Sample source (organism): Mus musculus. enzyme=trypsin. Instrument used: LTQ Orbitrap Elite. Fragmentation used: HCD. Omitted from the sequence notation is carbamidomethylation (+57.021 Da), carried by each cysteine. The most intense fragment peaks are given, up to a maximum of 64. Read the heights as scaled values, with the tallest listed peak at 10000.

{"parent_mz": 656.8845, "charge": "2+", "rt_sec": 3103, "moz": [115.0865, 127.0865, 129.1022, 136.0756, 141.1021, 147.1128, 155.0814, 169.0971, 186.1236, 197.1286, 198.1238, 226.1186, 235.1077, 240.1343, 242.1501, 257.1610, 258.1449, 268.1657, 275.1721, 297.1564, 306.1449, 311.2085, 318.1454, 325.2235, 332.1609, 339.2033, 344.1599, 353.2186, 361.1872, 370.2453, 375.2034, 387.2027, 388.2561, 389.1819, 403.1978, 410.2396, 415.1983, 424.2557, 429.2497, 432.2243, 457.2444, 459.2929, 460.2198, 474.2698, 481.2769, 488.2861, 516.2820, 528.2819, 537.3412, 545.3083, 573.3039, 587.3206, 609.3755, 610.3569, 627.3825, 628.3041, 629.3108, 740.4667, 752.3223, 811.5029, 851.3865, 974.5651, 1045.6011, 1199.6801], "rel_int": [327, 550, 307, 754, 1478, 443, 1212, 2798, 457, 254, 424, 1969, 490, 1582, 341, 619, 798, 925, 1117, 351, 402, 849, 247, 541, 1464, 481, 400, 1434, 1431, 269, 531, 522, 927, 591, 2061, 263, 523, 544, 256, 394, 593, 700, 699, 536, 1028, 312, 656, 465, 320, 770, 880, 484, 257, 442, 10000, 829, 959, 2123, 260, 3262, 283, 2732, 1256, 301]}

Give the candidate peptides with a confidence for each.
IGPAYAIPAALQK
Confidence: almost certain

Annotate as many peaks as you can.
127.0865 (int GP-28), 129.1022 (y1-18), 136.0756 (imm Y), 141.1021 (int PA-28), 147.1128 (y1), 155.0814 (int GP), 169.0971 (int PA), 226.1186 (int GPA), 235.1077 (int AY), 240.1343 (int PAA), 242.1501 (int LQ), 257.1610 (y2-18), 258.1449 (y2-17), 268.1657 (b3), 275.1721 (y2), 306.1449 (int AYA), 311.2085 (a4), 332.1609 (int PAY), 339.2033 (b4), 353.2186 (int AIPA), 370.2453 (y3-18), 388.2561 (y3), 389.1819 (int GPAY), 403.1978 (int PAYA), 459.2929 (y4), 481.2769 (int PAALQ), 516.2820 (int PAYAI), 545.3083 (a6), 573.3039 (b6), 610.3569 (y6-17), 627.3825 (y6), 740.4667 (y7), 811.5029 (y8), 974.5651 (y9), 1045.6011 (y10), 1199.6801 (y12)

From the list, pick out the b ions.
b3, b4 and b6.

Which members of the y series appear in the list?
y1, y2, y3, y4, y6, y7, y8, y9, y10 and y12.

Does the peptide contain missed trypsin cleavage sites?
No site was missed.